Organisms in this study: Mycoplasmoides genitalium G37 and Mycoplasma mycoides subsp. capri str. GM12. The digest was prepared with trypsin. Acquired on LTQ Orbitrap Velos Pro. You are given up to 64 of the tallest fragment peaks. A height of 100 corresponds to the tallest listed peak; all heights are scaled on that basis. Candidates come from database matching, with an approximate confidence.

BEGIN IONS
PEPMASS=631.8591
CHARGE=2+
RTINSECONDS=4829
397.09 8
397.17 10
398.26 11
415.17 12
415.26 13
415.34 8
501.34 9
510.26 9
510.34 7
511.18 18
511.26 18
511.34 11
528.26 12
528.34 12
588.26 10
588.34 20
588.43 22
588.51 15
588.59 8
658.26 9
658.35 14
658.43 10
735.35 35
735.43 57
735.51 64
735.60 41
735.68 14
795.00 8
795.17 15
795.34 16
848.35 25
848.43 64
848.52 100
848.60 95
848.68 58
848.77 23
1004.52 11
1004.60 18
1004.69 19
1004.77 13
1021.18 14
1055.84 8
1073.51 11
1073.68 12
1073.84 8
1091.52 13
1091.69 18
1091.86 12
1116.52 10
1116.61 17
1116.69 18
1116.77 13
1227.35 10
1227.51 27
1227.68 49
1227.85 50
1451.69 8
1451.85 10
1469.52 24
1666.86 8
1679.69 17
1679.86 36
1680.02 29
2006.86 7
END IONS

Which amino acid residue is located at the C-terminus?
Lysine (K).

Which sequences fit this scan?
GNSGVIFSQIIK
Posterior probability: 99%

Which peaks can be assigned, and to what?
{"y7": 848.52, "y6": 735.43, "y5": 588.34, "y9": 1004.60, "y10": 1091.69, "b6-17": 511.26, "b11": 1116.61, "b7-17": 658.35, "y10-18": 1073.68, "b6": 528.26, "b5-18": 397.17, "y4": 501.34, "b6-18": 510.26}